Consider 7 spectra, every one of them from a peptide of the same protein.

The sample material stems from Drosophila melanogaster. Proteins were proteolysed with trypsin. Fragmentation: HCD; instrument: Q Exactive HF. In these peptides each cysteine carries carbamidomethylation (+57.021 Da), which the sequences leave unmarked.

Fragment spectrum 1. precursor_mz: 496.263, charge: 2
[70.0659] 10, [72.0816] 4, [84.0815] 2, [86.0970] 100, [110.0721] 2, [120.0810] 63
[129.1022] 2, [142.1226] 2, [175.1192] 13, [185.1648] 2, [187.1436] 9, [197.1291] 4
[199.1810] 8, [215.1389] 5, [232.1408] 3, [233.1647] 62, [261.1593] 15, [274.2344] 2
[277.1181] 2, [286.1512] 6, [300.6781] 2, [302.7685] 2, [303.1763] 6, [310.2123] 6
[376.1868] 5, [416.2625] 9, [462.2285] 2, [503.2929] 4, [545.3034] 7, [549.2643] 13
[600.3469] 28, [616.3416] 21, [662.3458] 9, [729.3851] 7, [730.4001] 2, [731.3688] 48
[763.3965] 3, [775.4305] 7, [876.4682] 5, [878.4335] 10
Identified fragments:
175.1192: y1
303.1763: y2
416.2625: y3
545.3034: y4
616.3416: y5
731.3688: y6
878.4335: y7
261.1593: b2
376.1868: b3
286.1512: y2-NH3
233.1647: a2
86.0970: immonium L/I
120.0810: immonium F
Call: LFDAEIQR
Confidence: 99%
Runners-up: none close
Another precursor seems to contribute: LTLLSTEGR [z=2] - b2 215.1389, y2 232.1408, y4 462.2285, y5 549.2643, y6 662.3458, y7 775.4305

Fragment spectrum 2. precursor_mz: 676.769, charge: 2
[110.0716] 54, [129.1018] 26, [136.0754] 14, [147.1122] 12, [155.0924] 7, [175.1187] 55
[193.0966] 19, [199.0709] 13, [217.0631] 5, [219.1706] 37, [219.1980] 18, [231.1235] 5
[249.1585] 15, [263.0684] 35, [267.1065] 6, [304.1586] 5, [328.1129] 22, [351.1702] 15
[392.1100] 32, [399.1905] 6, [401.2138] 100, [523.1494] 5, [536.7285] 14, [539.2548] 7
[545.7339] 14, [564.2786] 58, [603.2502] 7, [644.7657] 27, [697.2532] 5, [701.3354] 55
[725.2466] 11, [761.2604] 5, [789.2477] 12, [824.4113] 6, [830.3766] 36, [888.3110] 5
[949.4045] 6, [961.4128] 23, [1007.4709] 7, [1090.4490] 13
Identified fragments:
175.1187: y1
304.1586: y2
401.2138: y3
564.2786: y4
701.3354: y5
351.1702: y5 2+
830.3766: y6
961.4128: y7
1090.4490: y8
545.7339: y8 2+
603.2502: y9 2+
263.0684: b2
392.1100: b3
523.1494: b4
789.2477: b6
536.7285: y8-H2O 2+
199.0709: b2-CH4SO
328.1129: b3-CH4SO
888.3110: b7-CH4SO
761.2604: a6
644.7657: precursor-CH4SO 2+
267.1065: EH internal
110.0716: immonium H
136.0754: immonium Y
Call: M[Oxidation]DEMEHYPER
Confidence: 99%
Runners-up: none close

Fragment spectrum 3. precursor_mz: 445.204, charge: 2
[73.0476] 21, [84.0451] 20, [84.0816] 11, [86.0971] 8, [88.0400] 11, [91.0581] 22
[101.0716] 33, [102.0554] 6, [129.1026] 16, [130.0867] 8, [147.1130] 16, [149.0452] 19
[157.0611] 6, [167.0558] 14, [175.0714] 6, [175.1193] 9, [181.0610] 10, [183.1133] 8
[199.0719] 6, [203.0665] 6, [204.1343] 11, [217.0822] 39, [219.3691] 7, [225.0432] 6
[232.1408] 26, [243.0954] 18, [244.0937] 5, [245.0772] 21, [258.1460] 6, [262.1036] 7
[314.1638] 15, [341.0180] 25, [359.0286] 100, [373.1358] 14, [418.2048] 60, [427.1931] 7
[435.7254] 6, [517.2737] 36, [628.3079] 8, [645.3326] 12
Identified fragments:
175.1193: y1
232.1408: y2
418.2048: y4
517.2737: y5
645.3326: y6
245.0772: b2
373.1358: b3
628.3079: y6-NH3
314.1638: y6-H2O 2+
88.0400: a1
217.0822: a2
244.0937: GEG internal
84.0451: immonium E-H2O
101.0716: immonium Q
102.0554: immonium E
Call: DEQVGEGR
Confidence: 99%
Runners-up: none close

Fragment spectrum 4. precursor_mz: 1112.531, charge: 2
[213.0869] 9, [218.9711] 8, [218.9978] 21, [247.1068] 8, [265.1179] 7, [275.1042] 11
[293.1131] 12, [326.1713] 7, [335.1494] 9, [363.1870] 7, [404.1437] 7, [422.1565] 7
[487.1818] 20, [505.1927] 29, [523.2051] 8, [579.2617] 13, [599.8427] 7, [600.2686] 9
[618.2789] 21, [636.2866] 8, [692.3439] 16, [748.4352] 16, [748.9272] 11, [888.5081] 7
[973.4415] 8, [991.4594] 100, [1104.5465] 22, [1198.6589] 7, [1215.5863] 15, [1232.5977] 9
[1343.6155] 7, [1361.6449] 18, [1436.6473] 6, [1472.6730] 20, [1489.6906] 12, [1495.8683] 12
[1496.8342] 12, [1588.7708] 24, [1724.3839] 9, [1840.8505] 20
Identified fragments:
363.1870: y3
579.2617: y5
692.3439: y6
991.4594: y9
1104.5465: y10
1232.5977: y11
1361.6449: y12
1489.6906: y13
1588.7708: y14
293.1131: b2
422.1565: b3
523.2051: b4
636.2866: b5
973.4415: y9-H2O
1472.6730: y13-NH3
275.1042: b2-H2O
404.1437: b3-H2O
505.1927: b4-H2O
618.2789: b5-H2O
1215.5863: b10-H2O
265.1179: a2
Call: EYETIVQEQLPSDLSESEK
Confidence: 99%
Runners-up: none close

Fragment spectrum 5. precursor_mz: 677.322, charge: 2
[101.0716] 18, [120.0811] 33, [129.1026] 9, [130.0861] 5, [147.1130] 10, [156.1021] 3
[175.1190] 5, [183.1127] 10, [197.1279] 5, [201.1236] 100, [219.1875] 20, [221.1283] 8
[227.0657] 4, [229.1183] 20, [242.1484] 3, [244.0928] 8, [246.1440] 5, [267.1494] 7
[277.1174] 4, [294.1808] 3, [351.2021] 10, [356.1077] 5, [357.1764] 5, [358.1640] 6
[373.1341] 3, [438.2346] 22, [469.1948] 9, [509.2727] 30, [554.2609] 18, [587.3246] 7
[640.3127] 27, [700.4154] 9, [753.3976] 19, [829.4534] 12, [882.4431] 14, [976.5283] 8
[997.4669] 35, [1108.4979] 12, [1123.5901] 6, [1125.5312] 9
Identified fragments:
147.1130: y1
294.1808: y2
351.2021: y3
438.2346: y4
509.2727: y5
640.3127: y6
753.3976: y7
882.4431: y8
997.4669: y9
1125.5312: y10
229.1183: b2
357.1764: b3
129.1026: y1-H2O
130.0861: y1-NH3
1108.4979: y10-NH3
554.2609: y10-H2O 2+
201.1236: a2
242.1484: LQ internal
244.0928: QD internal
358.1640: DEL internal
373.1341: QDE internal
101.0716: immonium Q
120.0811: immonium F
Call: DLQDELMASGFK
Confidence: 99%
Runners-up: none close
Another precursor seems to contribute: EVFFELNGQLR [z=2] - y1 175.1190, y5 587.3246, y6 700.4154, y7 829.4534, y8 976.5283, y9 1123.5901

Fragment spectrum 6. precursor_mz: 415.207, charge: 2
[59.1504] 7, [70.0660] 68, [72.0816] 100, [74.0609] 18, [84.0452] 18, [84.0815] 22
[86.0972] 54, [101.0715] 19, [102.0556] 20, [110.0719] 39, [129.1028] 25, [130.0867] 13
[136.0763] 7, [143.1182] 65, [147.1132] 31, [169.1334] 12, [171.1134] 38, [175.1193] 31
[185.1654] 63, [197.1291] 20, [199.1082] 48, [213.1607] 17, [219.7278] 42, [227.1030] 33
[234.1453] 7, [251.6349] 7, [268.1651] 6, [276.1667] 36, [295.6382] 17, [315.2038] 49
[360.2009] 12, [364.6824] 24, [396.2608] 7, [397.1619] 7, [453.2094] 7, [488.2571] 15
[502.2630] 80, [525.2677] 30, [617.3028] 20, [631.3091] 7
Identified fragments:
175.1193: y1
276.1667: y2
502.2630: y4
251.6349: y4 2+
631.3091: y5
364.6824: y6 2+
199.1082: b2
74.0609: a1
171.1134: a2
70.0660: immonium P
84.0452: immonium E-H2O
102.0556: immonium E
Call: TPEPETR
Confidence: 99%
Runners-up: none close

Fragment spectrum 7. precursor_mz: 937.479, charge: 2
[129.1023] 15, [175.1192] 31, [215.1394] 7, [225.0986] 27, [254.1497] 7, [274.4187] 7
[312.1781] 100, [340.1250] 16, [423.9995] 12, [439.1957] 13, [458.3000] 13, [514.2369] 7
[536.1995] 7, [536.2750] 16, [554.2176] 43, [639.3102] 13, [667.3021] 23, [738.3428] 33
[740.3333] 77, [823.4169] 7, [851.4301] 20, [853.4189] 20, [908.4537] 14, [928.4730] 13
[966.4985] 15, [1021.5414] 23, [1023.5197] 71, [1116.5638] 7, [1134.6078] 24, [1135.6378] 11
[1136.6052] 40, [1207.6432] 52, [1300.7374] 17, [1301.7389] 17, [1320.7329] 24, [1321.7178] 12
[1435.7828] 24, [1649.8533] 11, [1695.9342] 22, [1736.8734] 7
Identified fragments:
175.1192: y1
312.1781: y2
514.2369: y4
740.3333: y6
853.4189: y7
966.4985: y8
1023.5197: y9
1136.6052: y10
1207.6432: y11
1320.7329: y12
1649.8533: y15
1736.8734: y16
225.0986: b2
340.1250: b3
439.1957: b4
554.2176: b5
667.3021: b6
738.3428: b7
851.4301: b8
908.4537: b9
1021.5414: b10
1134.6078: b11
639.3102: a6
928.4730: precursor-H2O 2+
Call: HSDVDIALGLIPESDHR
Confidence: 99%
Runners-up: none close

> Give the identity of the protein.
Limpet, isoform K (Lmpt, Q7KUQ6).